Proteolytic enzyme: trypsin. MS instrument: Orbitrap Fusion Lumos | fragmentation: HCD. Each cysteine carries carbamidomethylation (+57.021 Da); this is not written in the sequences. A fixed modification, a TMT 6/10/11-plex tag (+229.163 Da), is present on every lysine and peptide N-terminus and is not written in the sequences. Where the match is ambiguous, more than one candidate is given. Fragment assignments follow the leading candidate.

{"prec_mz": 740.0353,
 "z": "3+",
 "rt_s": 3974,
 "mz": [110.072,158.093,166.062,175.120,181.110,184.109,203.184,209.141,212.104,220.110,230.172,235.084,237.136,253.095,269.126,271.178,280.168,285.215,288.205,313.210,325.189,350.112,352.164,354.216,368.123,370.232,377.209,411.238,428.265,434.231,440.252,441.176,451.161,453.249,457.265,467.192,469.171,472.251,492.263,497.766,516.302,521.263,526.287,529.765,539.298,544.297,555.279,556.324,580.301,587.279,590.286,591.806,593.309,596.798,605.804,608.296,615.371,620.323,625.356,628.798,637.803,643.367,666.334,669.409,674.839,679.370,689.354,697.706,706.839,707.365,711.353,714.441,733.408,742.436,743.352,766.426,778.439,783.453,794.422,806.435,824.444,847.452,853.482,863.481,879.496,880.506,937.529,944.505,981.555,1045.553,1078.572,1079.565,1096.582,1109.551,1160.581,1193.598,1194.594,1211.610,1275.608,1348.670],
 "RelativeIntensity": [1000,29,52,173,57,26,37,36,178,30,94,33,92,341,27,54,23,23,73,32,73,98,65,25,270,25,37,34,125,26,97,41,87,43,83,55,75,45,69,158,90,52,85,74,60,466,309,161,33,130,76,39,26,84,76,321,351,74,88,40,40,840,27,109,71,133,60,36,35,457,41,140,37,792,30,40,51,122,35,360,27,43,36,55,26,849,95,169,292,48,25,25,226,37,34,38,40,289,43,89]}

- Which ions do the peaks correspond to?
  y1: 175.120
y2: 288.205
y4: 492.263
y5: 620.323
y6: 733.408
y7: 847.452
y8: 944.505
y9: 1045.553
y10: 1160.581
y11: 1275.608
y12(2+): 706.839
b1: 377.209
b2: 434.231
b3: 521.263
b4: 608.296
b5: 707.365
b6: 806.435
b7(2+): 472.251
b8(2+): 529.765
b9(2+): 587.279
b10(2+): 637.803
b12(2+): 743.352
y1-NH3: 158.093
y2-NH3: 271.178
y4-CH4SO: 428.265
y5-CH4SO: 556.324
y6-CH4SO: 669.409
y7-CH4SO: 783.453
y8-CH4SO: 880.506
y9-CH4SO: 981.555
y10-CH4SO: 1096.582
y11-CH4SO: 1211.610
y12-CH4SO: 1348.670
y12-CH4SO(2+): 674.839
b2-CH4SO: 370.232
b3-CH4SO: 457.265
b4-CH4SO: 544.297
b4-H2O: 590.286
b5-CH4SO: 643.367
b5-H2O: 689.354
b6-CH4SO: 742.436
b7-CH4SO: 879.496
b10-H2O(2+): 628.798
a4: 580.301
a5: 679.370
a6: 778.439
parent(2+): 1109.551
PNI internal: 325.189
VHD internal: 352.164
HDD internal: 368.123
PNIQ internal: 453.249
VHDD internal: 467.192
HDDT internal: 469.171
imm(H): 110.072
intact tag: 230.172

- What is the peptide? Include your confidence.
  - M[Oxidation]GSSVVHDDTPNIQGM[Oxidation]IR (almost certain)

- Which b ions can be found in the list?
  b1, b2, b3, b4, b5, b6, b7, b8, b9, b10 and b12.

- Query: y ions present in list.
  y1, y2, y4, y5, y6, y7, y8, y9, y10, y11 and y12.

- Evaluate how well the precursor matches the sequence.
  The error is +5.4 ppm, given a calculated m/z of 740.0313.

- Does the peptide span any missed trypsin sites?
  None.